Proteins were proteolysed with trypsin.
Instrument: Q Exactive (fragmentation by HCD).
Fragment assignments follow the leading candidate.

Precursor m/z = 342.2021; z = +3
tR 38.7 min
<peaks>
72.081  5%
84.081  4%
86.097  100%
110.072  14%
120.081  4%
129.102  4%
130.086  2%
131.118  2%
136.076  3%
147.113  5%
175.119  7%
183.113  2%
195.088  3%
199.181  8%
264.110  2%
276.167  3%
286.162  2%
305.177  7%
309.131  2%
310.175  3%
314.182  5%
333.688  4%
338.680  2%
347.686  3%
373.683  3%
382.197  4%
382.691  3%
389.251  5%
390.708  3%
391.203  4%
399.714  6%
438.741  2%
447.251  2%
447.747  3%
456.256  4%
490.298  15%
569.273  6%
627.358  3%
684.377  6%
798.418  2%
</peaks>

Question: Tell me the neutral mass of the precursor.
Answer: Applying (m/z − 1.00728) × 3 yields 1023.584 Da.

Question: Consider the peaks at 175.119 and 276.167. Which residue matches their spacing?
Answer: A residue mass of 101.048, that of threonine (T), matches the observed gap of 101.048.

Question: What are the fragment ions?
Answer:
ion	m/z
y1 +R	175.119
y2 +T	276.167
y3 +L	389.251
y4 +T	490.298
y5 +H	627.358
y5^2+	314.182
y6 +G	684.377
y7 +N	798.418
y7^2+	399.714
y8^2+ +L	456.256
y5-H2O^2+	305.177
y6-H2O^2+	333.688
y7-H2O^2+	390.708
y7-NH3^2+	391.203
y8-H2O^2+	447.251
y8-NH3^2+	447.747
a2	199.181
GH internal	195.088
NGH internal	309.131
imm L/I	86.097
imm H	110.072

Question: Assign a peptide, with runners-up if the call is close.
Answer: ILNGHTLTR (0.99)

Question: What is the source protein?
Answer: Mitochondrial proton/calcium exchanger protein (Letm1, Q9Z2I0), residues 184 to 192.

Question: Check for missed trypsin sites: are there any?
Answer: No missed sites.

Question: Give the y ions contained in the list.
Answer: y1, y2, y3, y4, y5, y6, y7 and y8.